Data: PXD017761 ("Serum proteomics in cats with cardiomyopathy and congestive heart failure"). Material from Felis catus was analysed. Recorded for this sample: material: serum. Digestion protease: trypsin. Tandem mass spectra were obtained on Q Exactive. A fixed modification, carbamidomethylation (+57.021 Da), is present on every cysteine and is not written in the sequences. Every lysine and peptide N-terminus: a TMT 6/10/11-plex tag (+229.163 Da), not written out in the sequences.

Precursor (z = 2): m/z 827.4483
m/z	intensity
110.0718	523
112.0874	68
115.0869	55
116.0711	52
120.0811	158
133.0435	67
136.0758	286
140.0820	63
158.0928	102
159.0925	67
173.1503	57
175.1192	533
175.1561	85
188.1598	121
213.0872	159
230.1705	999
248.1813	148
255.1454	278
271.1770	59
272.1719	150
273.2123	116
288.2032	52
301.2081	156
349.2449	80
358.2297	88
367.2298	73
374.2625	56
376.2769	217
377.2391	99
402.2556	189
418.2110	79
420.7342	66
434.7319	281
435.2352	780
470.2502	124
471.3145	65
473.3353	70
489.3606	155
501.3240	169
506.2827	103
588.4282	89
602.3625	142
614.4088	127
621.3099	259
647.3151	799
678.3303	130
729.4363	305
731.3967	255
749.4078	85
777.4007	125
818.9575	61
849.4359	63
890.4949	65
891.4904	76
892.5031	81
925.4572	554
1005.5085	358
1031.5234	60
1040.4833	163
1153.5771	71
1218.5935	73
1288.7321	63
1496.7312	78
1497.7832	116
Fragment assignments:
imm(R-NH3) 112.0874
imm(C(cam)) 133.0435
imm(Y) 136.0758
y_1-NH3 158.0928
y_1 175.1192
tag ion 230.1705
y_2-NH3 271.1770
a_1 273.2123
y_2 288.2032
b_1 301.2081
a_2 374.2625
b_2 402.2556
b_3 501.3240
b_4 614.4088
b_5 729.4363
b_6 892.5031
y_7 925.4572
y_8 1040.4833
y_9 1153.5771
Likeliest peptide: ATVLN[Deamidated]YLSNCIR - very high
Elemental formula: C69[13C]4H121N18[15N]O22S
Backbone bonds with an ion: 8 of 11
Species: Felis catus